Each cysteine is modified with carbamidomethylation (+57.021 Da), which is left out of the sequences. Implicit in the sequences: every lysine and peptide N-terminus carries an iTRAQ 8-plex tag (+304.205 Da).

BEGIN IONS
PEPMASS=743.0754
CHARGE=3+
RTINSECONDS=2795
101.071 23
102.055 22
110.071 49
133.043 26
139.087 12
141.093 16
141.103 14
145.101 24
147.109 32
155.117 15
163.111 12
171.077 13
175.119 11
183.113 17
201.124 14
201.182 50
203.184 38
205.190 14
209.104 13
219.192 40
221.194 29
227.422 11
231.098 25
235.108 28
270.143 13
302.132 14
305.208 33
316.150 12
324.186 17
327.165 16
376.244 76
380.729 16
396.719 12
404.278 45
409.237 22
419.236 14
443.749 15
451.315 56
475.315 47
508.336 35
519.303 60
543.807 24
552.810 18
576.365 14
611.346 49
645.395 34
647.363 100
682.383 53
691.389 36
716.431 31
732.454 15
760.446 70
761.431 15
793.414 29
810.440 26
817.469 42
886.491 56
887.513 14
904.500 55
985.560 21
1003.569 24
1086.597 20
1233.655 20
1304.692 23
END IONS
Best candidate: VN(deam)QIGSVTEAIQACK (99%)
Elemental formula: C81[13C]14H163N25[15N]2O31S
Mass error: -4.3 ppm
Cleavages seen: 13 of 14
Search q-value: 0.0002
Assigned peaks: b3 647.363, b4 760.446, b2 519.303, y1 451.315, b6-H2O 886.491, b6 904.500, y3 682.383, y2 611.346, b1 404.278, b5 817.469, cleaved tag 305.208, y4-NH3 793.414, C(cam) immonium 133.043, y4 810.440, internal TE 231.098, b7 1003.569, Q immonium 101.071, b10 1304.692, E immonium 102.055, b7-H2O 985.560, b8-H2O 1086.597, b9 1233.655, internal VT-H2O 183.113, a4 732.454, internal VT 201.124, internal TEA 302.132

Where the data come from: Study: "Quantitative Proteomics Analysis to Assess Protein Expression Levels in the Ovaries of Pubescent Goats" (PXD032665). In terms of species, the sample is from Capra hircus. Experimental condition: strain: Anhui white goat; material: ovary; itraq mix: prepubertal and pubertal ovaries. Enzyme: trypsin. MS used: Q Exactive HF.